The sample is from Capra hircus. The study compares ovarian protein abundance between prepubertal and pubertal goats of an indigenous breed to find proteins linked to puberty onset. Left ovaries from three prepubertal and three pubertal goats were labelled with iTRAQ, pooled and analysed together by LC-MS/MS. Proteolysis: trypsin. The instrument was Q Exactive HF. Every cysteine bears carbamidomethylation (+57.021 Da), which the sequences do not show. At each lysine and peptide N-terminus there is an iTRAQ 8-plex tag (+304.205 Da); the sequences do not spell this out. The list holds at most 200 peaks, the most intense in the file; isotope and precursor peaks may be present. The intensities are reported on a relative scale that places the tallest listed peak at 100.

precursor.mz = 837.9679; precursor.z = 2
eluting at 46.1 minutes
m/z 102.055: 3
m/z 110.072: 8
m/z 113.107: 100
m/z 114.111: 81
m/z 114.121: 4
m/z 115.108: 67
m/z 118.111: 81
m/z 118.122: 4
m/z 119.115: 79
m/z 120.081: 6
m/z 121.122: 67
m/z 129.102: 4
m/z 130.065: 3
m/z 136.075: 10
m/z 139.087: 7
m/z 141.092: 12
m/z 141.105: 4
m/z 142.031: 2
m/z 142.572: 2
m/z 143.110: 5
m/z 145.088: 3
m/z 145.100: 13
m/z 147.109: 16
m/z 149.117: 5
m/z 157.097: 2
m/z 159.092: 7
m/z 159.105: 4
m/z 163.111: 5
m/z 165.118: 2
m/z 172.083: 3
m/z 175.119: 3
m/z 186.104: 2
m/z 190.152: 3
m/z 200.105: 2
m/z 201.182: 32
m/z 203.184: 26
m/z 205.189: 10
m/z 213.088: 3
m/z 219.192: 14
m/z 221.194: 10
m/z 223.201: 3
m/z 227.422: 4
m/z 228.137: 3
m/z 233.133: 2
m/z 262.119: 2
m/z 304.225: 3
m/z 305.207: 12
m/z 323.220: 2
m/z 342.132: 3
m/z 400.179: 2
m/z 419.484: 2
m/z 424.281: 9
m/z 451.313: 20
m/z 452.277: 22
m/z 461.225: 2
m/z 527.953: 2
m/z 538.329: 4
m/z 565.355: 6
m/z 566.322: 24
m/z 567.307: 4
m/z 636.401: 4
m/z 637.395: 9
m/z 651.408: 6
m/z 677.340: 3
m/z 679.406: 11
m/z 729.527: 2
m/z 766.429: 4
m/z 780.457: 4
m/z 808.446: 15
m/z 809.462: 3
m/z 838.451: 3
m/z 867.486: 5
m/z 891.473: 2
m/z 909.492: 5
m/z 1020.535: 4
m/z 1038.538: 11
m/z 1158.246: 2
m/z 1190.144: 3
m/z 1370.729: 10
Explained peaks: 451.313 y1, 637.395 y2, 766.429 y3, 867.486 y4, 452.277 b1, 566.322 b2, 679.406 b3, 808.446 b4, 909.492 b5, 1038.538 b6, 891.473 b5-H2O, 1020.535 b6-H2O, 424.281 a1, 538.329 a2, 651.408 a3, 780.457 a4, 102.055 immonium E, 159.092 immonium W, 113.107 reporter ion, 114.111 reporter ion, 114.121 reporter ion, 115.108 reporter ion, 118.111 reporter ion, 118.122 reporter ion, 119.115 reporter ion, 121.122 reporter ion
Interpretation: FNLETEWK, probability 0.99
Modifications: only the fixed ones
Monoisotopic mass: 1673.9238 Da
Precursor error: -1.5 ppm
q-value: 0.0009
Precursor neutral mass: 1673.921 Da
Stretches of unproven order: none